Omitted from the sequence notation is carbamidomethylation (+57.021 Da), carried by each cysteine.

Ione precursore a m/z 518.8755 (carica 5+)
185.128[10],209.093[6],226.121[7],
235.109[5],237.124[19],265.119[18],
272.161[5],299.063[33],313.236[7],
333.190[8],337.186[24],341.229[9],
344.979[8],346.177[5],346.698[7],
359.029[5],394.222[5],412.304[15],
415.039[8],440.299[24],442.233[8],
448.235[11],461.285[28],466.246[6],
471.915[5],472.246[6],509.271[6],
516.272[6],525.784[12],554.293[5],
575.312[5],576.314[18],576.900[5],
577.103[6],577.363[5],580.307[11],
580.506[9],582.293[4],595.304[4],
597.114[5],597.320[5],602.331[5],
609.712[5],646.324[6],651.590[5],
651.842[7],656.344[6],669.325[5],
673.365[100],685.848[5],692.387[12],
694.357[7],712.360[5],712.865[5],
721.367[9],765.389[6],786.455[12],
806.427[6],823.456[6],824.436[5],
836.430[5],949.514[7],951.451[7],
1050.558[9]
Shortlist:
#1 RAIVHDNKDGTYAVTYIPDKTGR | 99%
Mods: none | Error: +4.3 ppm | Bonds covered: 14 of 22 | Source protein: Filamin-B (FLNB, O75369) | Location: 1565-1587 | Species: Homo sapiens | Observed mass: 2589.341 Da
Peak assignments:
int AI	185.128
int YA	235.109
int TY-CO	237.124
int TY	265.119
int AVT	272.161
a3	313.236
y3	333.190
y6++	337.186
b3	341.229
b6++	346.698
a4	412.304
b4	440.299
int PDKT	442.233
y4	461.285
b9-H2O++	516.272
y9++	525.784
y10++	575.312
y5	576.314
b5	577.363
b11-H2O++	595.304
y11-NH3++	602.331
y6-NH3	656.344
y6	673.365
b12++	685.848
b6	692.387
b13-H2O++	712.360
b13-H2O++ isotope	712.865
b13++	721.367
y7	786.455
b7	806.427
y8	949.514
y9	1050.558

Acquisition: organism=Homo sapiens. Sample details: material: cultured colon cancer cells; method: Q Exactive LC-MS/MS. Digest: trypsin. Precursors were fragmented using HCD.